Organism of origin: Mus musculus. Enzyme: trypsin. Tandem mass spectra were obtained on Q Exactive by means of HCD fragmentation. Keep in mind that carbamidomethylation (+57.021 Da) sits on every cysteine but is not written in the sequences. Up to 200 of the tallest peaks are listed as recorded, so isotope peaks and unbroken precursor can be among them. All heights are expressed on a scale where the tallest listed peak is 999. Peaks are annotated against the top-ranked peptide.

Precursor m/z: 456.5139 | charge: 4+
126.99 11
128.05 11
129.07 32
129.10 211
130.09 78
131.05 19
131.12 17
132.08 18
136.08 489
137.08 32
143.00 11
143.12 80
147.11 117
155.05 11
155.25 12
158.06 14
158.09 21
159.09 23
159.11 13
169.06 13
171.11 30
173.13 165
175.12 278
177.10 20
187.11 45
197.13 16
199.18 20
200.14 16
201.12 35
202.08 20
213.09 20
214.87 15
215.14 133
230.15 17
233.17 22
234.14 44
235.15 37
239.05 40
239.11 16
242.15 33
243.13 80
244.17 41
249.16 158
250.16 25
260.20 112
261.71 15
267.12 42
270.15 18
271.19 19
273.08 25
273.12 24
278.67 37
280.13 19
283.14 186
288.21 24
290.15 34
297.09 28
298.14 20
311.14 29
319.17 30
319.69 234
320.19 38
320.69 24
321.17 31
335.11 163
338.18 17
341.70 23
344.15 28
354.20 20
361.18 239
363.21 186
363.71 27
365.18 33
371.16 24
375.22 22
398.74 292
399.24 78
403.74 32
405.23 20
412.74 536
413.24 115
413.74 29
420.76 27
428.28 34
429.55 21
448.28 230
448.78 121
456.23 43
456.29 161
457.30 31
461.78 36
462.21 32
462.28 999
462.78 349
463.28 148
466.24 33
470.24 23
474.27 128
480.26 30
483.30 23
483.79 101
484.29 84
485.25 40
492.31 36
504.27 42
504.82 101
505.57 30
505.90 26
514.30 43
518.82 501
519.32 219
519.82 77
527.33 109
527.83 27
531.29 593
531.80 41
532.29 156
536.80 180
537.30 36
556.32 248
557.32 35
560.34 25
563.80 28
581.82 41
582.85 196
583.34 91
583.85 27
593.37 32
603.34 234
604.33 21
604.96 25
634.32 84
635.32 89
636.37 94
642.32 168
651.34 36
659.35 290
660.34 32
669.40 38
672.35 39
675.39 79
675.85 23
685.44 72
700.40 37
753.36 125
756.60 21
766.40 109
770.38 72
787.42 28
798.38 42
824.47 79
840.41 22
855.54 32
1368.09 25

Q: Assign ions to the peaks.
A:
mz,ion
175.12,y1
290.15,y2
361.18,y3
474.27,y4
531.29,y5
659.35,y6
787.42,y7
556.32,y15 3+
319.69,b5 2+
363.21,b6 2+
824.47,b7
412.74,b7 2+
462.28,b8 2+
518.82,b9 2+
582.85,b10 2+
675.39,b12 2+
158.09,y1-NH3
273.12,y2-NH3
344.15,y3-NH3
642.32,y6-NH3
321.17,y6-H2O 2+
770.38,y7-NH3
354.20,b6-H2O 2+
403.74,b7-H2O 2+
143.12,int(GL-CO)
159.11,int(SV-CO)
171.11,int(GL)
187.11,int(SV)
242.15,int(LQ)
320.19,b5 2+ isotope
320.69,b5 2+ 2nd isotope
363.71,b6 2+ isotope
413.24,b7 2+ isotope
462.78,b8 2+ isotope
463.28,b8 2+ 2nd isotope
519.32,b9 2+ isotope
519.82,b9 2+ 2nd isotope
532.29,y5 isotope
583.34,b10 2+ isotope
583.85,b10 2+ 2nd isotope

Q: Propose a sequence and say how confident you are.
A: RRPLDSVVLQQGLADR
How sure: 99%

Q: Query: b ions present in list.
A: b5, b6, b7, b8, b9, b10 and b12.

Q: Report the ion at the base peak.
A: m/z: 462.28 | Ion: b8 2+ | Description: the first 8 residues (RRPLDSVV), charge 2+

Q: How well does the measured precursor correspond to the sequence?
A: Taking 456.5116 as the calculated m/z, the error equals +5.0 ppm.